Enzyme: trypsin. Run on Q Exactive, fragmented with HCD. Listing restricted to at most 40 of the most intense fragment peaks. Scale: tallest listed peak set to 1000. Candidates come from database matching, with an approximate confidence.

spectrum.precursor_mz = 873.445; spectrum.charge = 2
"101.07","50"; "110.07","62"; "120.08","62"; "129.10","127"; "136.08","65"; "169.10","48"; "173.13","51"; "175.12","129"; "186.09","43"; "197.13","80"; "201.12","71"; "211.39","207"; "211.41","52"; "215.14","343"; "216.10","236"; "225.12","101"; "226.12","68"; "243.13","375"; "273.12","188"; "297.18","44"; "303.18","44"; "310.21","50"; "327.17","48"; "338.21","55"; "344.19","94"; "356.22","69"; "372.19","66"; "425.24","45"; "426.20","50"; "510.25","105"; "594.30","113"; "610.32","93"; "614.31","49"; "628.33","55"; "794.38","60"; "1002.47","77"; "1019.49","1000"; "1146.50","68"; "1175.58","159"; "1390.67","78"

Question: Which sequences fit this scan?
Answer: ELISQGVPQAEQYQR (almost certain, 99%)

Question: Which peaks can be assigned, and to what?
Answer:
- 175.12: y1
- 303.18: y2
- 594.30: y4
- 794.38: y6
- 1019.49: y8
- 510.25: y8++
- 1175.58: y10
- 1390.67: y12
- 243.13: b2
- 356.22: b3
- 628.33: b6
- 1002.47: y8-NH3
- 225.12: b2-H2O
- 338.21: b3-H2O
- 425.24: b4-H2O
- 610.32: b6-H2O
- 215.14: a2
- 173.13: internal IS-CO
- 186.09: internal QG
- 197.13: internal VP
- 201.12: internal IS
- 216.10: internal SQ
- 226.12: internal PQ
- 273.12: internal SQG
- 372.19: internal SQGV
- 426.20: internal PQAE
- 101.07: imm. Q
- 136.08: imm. Y

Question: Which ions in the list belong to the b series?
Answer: b2, b3 and b6.

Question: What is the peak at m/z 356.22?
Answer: m/z 356.22 is identified as b3, representing the first 3 residues (ELI), charge 1+.

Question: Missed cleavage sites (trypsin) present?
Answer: None.

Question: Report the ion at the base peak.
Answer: The identity of the m/z 1019.49 peak is y8: the last 8 residues (PQAEQYQR), charge 1+.